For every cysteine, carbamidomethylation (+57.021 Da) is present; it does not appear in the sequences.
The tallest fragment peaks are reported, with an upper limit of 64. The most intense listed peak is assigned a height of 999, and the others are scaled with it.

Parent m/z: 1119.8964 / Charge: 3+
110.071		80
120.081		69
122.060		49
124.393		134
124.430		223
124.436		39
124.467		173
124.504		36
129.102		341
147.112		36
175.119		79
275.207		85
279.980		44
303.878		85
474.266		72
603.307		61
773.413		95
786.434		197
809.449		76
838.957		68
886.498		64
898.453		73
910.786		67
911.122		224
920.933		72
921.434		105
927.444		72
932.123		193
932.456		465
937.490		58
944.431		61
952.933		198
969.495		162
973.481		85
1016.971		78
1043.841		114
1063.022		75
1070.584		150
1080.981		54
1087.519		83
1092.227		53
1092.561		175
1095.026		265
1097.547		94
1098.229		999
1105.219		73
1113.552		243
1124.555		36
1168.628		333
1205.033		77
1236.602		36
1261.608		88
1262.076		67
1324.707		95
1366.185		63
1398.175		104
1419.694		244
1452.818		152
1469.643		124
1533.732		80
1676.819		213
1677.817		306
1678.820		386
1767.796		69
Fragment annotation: 1098.229 -> precursor-CH4SO+++; 1168.628 -> b11; 1095.026 -> y19++; 1419.694 -> y12; 1113.552 -> precursor-H2O+++; 952.933 -> y16++; 786.434 -> b15-H2O++; 969.495 -> b18++; 1452.818 -> b14; 1043.841 -> y28+++; 921.434 -> y16-CH4SO++ M+1; 773.413 -> y7; 110.071 -> imm(H); 1533.732 -> y13; 175.119 -> y1; 1016.971 -> y17++; 1063.022 -> y19-CH4SO++; 474.266 -> y4; 920.933 -> y16-CH4SO++; 1767.796 -> y15; 120.081 -> imm(F); 838.957 -> b16++; 886.498 -> y8; 603.307 -> y5
Top candidate: VKPDRTGVVTDGVKHSM[Oxidation]NPFCEIAVEEAVR picked at isotope +1 (0.90)
PTMs: oxidation on M17
Molecular formula: C143H234N42O47S2
Monoisotopic mass: 3355.6653 Da
Share of listed intensity explained: 45%
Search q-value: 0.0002
From protein: Electron transfer flavoprotein subunit beta (ETFB, P38117)
Protein positions: 22-51
Protein's organism: Homo sapiens
Neutral mass: 3356.667 Da (M+1 peak)
Stretches of unproven order: V1-K2, P3-D11, G12-V13, P19-E22, A24-V25, E27-V29

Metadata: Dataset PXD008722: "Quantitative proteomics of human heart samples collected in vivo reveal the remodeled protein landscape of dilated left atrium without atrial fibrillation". Biological source: Homo sapiens. Conditions of this sample: material: right atrium biopsy; clinical group: mitral valve regurgitation; fraction: 8. enzyme=trypsin. Fragment spectra were generated by HCD and measured on Q Exactive.